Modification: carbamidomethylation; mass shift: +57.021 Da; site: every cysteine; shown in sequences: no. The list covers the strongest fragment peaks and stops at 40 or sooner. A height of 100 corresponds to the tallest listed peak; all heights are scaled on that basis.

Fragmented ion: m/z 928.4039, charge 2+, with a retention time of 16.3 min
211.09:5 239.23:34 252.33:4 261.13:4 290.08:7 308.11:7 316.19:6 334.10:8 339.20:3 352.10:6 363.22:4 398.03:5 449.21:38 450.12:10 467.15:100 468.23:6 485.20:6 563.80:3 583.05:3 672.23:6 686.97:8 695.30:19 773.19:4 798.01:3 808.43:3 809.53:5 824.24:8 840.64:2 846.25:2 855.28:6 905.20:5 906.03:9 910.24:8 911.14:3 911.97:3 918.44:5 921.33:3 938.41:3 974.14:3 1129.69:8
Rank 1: HTIDPPQENHSDSHNQ
Probability correct: 99%
Competing matches: -
Molecular formula: C75H110N26O30 | Monoisotopic mass: 1854.7881 Da
Matched peaks: a2 211.09, b2 239.23, y2 261.13, b3-H2O 334.10, b3 352.10, y3 398.03, b4-H2O 449.21, b4-H2O isotope 450.12, b4 467.15, y4 485.20, y5-NH3 583.05, y12++ 695.30, y7 824.24, b8 918.44, y8-NH3 921.33, y8 938.41

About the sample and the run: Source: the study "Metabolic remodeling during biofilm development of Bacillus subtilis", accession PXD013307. The sample is from Bacillus subtilis subsp. subtilis NCIB 3610 = ATCC 6051 = DSM 10. The sample: strain: NCIB 3610; material: pellicle biofilm cells; time: 32 h. The proteins were cleaved with trypsin. Fragmentation = HCD. Fragment masses are of low resolution, good to about 0.5 m/z.